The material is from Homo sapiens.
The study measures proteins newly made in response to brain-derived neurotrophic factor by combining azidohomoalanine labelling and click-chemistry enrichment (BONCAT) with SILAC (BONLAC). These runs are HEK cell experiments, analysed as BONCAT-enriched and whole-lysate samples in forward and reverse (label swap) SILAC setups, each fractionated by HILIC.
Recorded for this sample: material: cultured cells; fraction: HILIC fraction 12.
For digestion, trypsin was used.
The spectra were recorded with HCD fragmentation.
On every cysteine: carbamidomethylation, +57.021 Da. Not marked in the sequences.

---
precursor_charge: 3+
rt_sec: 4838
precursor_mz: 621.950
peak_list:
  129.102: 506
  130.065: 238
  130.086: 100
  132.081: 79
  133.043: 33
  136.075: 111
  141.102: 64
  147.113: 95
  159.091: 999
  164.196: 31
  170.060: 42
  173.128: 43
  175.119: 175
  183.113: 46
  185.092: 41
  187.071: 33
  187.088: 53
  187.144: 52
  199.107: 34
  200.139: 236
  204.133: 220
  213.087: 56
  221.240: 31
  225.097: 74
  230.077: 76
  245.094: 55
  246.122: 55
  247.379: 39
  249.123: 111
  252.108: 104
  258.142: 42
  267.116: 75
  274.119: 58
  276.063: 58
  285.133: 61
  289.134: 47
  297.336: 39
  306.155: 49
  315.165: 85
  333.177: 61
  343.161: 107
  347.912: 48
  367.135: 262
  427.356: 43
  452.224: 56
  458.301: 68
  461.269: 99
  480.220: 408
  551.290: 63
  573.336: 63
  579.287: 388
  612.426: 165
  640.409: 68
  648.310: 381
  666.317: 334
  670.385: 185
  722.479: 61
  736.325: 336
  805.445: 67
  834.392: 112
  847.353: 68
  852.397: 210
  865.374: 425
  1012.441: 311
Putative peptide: HNDLVSWFEDCKEGK, very high, 99%
Mods: only the fixed ones; Matched intensity: 70%; Bond coverage: 12 of 14; Source protein: RNA ligase 1 (RLIG1, Q8N999); Observed mass: 1862.828 Da; Order not shown by the fragments: H1-N2, D10-C11
Marked peaks:
y1-H2O	129.102
y1-NH3	130.086
immonium C(cam)	133.043
y1	147.113
immonium W	159.091
EG internal	187.071
y2	204.133
ND internal	230.077
SW-CO internal	246.122
b2	252.108
KE internal	258.142
SW internal	274.119
DC internal	276.063
CK internal	289.134
y3-H2O	315.165
y3	333.177
NDL internal	343.161
b3	367.135
a4	452.224
y4	461.269
b4	480.220
a5	551.290
b5	579.287
b6-H2O	648.310
b6	666.317
y6	736.325
b7-H2O	834.392
y7-H2O	847.353
b7	852.397
y7	865.374
y8	1012.441